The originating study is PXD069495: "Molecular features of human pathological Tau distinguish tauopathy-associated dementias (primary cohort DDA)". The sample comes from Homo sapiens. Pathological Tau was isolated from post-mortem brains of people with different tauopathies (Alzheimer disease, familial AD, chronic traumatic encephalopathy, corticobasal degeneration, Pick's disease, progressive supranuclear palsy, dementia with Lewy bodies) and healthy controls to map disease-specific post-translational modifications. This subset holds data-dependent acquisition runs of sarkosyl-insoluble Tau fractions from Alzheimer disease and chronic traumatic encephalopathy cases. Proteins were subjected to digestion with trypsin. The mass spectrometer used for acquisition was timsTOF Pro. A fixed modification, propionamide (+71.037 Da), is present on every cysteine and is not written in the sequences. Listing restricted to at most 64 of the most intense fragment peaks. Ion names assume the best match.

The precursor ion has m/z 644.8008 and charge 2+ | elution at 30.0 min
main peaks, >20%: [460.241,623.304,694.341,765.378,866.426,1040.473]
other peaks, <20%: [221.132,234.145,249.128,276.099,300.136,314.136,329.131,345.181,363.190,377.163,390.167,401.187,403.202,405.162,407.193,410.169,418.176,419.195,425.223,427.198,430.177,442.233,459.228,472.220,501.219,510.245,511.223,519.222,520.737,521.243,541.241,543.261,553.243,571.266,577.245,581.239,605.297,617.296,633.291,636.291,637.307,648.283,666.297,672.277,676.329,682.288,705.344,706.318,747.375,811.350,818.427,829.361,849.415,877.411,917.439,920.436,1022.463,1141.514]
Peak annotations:
- 234.145: y2
- 363.190: y3
- 460.241: y4
- 623.304: y5
- 694.341: y6
- 765.378: y7
- 866.426: y8
- 1040.473: y9
- 520.737: y9^2
- 1141.514: y10
- 571.266: y10^2
- 249.128: b2
- 666.297: b6
- 829.361: b7
- 345.181: y3-H2O
- 442.233: y4-H2O
- 605.297: y5-H2O
- 676.329: y6-H2O
- 747.375: y7-H2O
- 1022.463: y9-H2O
- 405.162: b3-H2O
- 577.245: b5-H2O
- 648.283: b6-H2O
- 811.350: b7-H2O
- 221.132: a2
- 636.291: precursor-NH3^2
- 276.099: int. TC
- 314.136: int. PES
- 390.167: int. YPE
- 407.193: int. TAAY
- 418.176: int. CTAA
Putative IDs:
#1 FTCTAAYPESK - 0.99
Mods: only the fixed ones; Error: +5.0 ppm; Explained intensity: 77%; Bond coverage: 9 of 10; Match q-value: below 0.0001; Source protein: Immunoglobulin heavy constant alpha 1 (IGHA1, P01876); Species: Homo sapiens; Specificity: one end was not made by the enzyme; Residues the ladder does not order: S10-K11